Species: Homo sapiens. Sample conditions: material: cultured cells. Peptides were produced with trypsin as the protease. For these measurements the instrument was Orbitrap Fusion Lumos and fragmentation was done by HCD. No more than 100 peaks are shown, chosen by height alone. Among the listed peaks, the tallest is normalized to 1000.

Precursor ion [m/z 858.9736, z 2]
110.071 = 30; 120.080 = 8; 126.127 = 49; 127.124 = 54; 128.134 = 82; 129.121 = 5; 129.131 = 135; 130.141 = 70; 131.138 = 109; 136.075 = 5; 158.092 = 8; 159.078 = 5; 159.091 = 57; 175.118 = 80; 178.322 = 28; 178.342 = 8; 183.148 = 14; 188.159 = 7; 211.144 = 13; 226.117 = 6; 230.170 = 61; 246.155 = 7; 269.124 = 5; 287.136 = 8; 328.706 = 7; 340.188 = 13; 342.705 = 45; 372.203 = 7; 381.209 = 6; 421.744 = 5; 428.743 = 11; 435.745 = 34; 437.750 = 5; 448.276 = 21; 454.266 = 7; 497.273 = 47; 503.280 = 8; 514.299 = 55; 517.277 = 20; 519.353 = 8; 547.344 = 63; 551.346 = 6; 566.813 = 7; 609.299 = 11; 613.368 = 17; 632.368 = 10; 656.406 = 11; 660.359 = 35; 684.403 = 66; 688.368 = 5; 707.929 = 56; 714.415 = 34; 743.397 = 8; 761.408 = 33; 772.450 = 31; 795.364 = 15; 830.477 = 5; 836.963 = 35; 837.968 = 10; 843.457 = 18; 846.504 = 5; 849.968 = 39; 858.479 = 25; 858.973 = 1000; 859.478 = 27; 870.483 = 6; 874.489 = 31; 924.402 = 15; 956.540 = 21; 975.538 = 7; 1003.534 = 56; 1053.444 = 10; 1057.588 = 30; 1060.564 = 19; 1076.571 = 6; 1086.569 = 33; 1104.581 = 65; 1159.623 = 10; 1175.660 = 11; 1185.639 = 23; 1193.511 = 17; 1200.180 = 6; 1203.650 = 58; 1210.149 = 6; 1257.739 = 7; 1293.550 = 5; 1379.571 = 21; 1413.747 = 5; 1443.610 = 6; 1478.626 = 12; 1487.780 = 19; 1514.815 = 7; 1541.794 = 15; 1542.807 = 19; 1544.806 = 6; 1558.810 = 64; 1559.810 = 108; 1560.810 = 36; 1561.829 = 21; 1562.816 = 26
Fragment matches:
- 126.127: tag reporter
- 127.124: tag reporter
- 128.134: tag reporter
- 129.131: tag reporter
- 130.141: tag reporter
- 131.138: tag reporter
- 158.092: y1-NH3
- 175.118: y1
- 183.148: int PL-CO
- 211.144: int PL
- 230.170: intact tag
- 287.136: y2-NH3
- 340.188: int PLE
- 497.273: y4-NH3
- 514.299: y4
- 613.368: y5
- 632.368: a3
- 660.359: b3
- 707.929: y10++
- 714.415: y6
- 743.397: b4-H2O
- 761.408: b4
- 772.450: y11++
- 843.457: y7
- 849.968: p-H2O++
- 858.973: p++
- 859.478: p++ isotope
- 874.489: b5
- 956.540: y8
- 975.538: a6
- 1003.534: b6
- 1057.588: y9
- 1086.569: b7-H2O
- 1104.581: b7
- 1175.660: a8
- 1185.639: b8-H2O
- 1203.650: b8
Possible peptides: {"(ac)-MEK(tmt)TLETVPLER": "99%"}
Elemental formula: C72[13C]4H130N17[15N]O24S | Calculated monoisotopic mass: 1715.9331 Da | Precursor error: -0.2 ppm | Explained intensity: 69% | Bonds covered: 9 of 11 | Protein match: Heterogeneous nuclear ribonucleoproteins A2/B1 (HNRNPA2B1, P22626) | Neutral mass: 1715.933 Da
Likely interfering peptide: (tmt)-AFVHWYVGEGM(ox)EEGEFSEAR, charge 3, m/z 859.06; its peaks: y2 246.155, b2 448.276, b3 547.344, y5 609.299, b4 684.403, y7 795.364, b5 870.483, y8 924.402, y9 1053.444